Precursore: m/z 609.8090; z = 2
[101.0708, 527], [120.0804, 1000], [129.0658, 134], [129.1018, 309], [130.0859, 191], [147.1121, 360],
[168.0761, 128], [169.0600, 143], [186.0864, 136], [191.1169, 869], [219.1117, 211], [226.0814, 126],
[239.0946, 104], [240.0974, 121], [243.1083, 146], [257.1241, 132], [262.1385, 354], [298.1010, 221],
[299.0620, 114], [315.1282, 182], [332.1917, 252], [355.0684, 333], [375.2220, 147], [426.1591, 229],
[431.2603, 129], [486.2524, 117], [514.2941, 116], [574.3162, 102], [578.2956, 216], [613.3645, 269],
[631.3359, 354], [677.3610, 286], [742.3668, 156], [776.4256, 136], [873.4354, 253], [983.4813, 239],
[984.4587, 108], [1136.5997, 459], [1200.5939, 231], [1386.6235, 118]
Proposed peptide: QGEQVVM(+15.99)VGGAK
P(correct): 99%
PTMs: oxidation on M7
Formula: C50H87N15O18S
Precursor error: -3.3 ppm
Share of listed intensity explained: 39%
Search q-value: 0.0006
Precursor neutral mass: 1217.603 Da
Order not fixed by the main ion series: Q1-G2, G9-A11
Ions assigned: 101.0708 is a1; 147.1121 is y1; 129.1018 is y1-H2O; 677.3610 is y7; 613.3645 is y7-CH4SO; 332.1917 is y4; 426.1591 is b4-NH3; 298.1010 is b3-NH3; 578.2956 is y6; 130.0859 is y1-NH3; 315.1282 is b3; 169.0600 is b2-NH3; 186.0864 is b2; 776.4256 is y8; 431.2603 is y5; 168.0761 is b2-H2O; 514.2941 is y6-CH4SO

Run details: Proteins were cut into peptides with trypsin. The data come from Q Exactive. Note that fragments of known charge are reported as if singly charged.